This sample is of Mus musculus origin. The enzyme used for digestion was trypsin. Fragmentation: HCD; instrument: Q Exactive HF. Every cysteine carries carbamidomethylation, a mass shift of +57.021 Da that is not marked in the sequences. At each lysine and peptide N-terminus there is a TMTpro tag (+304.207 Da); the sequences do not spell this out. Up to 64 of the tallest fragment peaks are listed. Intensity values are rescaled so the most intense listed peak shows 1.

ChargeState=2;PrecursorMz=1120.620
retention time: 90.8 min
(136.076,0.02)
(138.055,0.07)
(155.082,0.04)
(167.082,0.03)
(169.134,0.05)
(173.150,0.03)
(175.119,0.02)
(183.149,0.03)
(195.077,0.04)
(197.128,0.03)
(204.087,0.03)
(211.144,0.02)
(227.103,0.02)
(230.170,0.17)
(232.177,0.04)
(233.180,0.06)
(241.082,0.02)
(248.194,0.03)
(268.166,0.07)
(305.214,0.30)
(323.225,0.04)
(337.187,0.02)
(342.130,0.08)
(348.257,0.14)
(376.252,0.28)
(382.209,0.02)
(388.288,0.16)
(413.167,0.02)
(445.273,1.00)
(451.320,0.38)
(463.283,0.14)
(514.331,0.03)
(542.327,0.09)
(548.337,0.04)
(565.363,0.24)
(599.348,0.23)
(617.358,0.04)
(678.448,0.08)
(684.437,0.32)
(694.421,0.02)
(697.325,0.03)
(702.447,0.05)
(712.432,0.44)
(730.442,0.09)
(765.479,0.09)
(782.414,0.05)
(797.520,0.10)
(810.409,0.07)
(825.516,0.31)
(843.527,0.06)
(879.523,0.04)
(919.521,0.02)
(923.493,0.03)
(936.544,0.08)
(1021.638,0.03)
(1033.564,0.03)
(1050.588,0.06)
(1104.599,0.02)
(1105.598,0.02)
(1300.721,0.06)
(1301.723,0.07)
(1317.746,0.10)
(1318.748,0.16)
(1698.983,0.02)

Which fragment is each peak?
451.32: y1
565.36: y2
678.45: y3
765.48: y4
879.52: y5
936.54: y6
1050.59: y7
1317.75: y10
376.25: b1
697.33: b4
810.41: b5
923.49: b6
548.34: y2-NH3
919.52: y6-NH3
1033.56: y7-NH3
1104.60: y8-NH3
1300.72: y10-NH3
445.27: b2-H3PO4
542.33: b3-H3PO4
599.35: b4-H3PO4
712.43: b5-H3PO4
825.52: b6-H3PO4
1021.64: b8-H3PO4
348.26: a1
782.41: a5
155.08: PG internal
169.13: PV-CO internal
183.15: LP-CO internal
197.13: PV internal
211.14: LP internal
268.17: PGL internal
382.21: PVAN internal
305.21: intact tag
1105.60: y8-NH3 isotope
1301.72: y10-NH3 isotope

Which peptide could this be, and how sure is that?
AS(ph)PGLLPVANGNSLNK
P(correct): 99%

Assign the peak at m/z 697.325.
What appears at m/z 697.325 is b4, namely the first 4 residues (ASPG), charge 1+.

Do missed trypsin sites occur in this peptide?
Zero missed sites.